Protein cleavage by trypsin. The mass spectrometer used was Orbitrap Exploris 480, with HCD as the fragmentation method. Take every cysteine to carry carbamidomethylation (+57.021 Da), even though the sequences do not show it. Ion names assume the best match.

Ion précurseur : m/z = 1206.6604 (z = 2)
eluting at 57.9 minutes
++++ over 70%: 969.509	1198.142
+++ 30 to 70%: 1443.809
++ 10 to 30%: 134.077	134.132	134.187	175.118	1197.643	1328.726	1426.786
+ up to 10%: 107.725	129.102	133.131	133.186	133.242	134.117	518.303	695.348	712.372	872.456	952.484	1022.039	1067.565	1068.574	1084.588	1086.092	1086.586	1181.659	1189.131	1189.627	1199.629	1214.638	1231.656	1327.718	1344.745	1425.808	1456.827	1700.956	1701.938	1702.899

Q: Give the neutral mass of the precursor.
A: The neutral mass is 2411.306 Da, from (m/z − 1.00728) × 2.

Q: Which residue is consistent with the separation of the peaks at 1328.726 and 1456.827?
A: The difference is 128.101, which corresponds to lysine (K), residue mass 128.095.

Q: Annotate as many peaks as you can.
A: y1 +R 175.118 | y4 +SQK 518.303 | y7 +PQE 872.456 | y8 +P 969.509 | y9 +V 1068.574 | y10 +L 1181.659 | y11 +F 1328.726 | y12 +K 1456.827 | y14 +PF 1700.956 | y17++ +NNN 1022.039 | y18++ +K 1086.092 | b6 712.372 | b9 +PFK 1084.588 | b10 +F 1231.656 | b11 +L 1344.745 | b12 +V 1443.809 | y8-NH3 952.484 | b6-NH3 695.348 | b9-NH3 1067.565 | b10-NH3 1214.638 | b11-NH3 1327.718 | b12-H2O 1425.808 | b12-NH3 1426.786 | p-H2O++ 1197.643 | p-NH3++ 1198.142 | y18++ 13C 1086.586

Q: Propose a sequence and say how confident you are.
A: QIKNNNPFKFLVPPQESQKR [confident]

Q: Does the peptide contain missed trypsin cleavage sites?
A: The chain stayed uncut after K3, K9 and K19, which makes 3.